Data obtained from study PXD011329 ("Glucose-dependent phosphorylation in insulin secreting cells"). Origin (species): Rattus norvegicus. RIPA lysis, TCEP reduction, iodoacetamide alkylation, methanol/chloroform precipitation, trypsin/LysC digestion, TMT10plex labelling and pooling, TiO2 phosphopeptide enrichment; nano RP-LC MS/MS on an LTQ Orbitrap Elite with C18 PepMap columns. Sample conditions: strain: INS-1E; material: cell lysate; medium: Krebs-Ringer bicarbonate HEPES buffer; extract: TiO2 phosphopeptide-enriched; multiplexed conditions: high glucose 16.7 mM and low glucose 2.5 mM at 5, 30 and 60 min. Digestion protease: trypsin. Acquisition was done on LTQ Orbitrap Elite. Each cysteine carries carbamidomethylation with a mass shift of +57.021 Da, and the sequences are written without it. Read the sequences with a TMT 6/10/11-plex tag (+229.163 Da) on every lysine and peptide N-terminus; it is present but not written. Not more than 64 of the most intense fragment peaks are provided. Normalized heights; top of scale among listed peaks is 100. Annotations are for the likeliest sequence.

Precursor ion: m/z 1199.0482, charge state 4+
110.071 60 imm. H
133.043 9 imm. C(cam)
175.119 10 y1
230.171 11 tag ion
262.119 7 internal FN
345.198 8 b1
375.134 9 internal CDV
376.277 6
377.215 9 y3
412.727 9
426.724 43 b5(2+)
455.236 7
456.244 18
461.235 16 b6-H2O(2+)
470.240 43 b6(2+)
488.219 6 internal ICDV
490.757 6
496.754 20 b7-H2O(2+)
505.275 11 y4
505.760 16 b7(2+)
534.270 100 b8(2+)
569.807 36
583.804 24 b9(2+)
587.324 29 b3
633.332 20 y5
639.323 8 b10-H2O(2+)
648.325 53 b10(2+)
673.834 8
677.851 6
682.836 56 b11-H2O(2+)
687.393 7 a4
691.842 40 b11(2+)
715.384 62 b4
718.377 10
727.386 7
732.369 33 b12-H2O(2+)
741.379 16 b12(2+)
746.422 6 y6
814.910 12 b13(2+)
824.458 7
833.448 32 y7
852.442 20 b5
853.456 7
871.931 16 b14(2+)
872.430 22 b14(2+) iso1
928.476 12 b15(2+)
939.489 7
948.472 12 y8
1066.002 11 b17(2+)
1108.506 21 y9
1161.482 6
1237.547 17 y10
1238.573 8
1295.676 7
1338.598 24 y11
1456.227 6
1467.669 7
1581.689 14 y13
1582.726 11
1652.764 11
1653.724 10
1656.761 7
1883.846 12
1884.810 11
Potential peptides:
1. DIEQHSAGVESVFNICDVLLHDSDACANETECDSIQQTTR	0.99
Chemical formula: C193[13C]4H311N56[15N]O76S3
Calculated mass: 4792.1490 Da
Intensity explained: 80%
Bonds covered: 26 of 39
From protein: Nesprin-2 (Syne2, A0A8I5ZNW6)
Residues: 6070-6109
Organism: Rattus norvegicus
Measured neutral mass: 4792.164 Da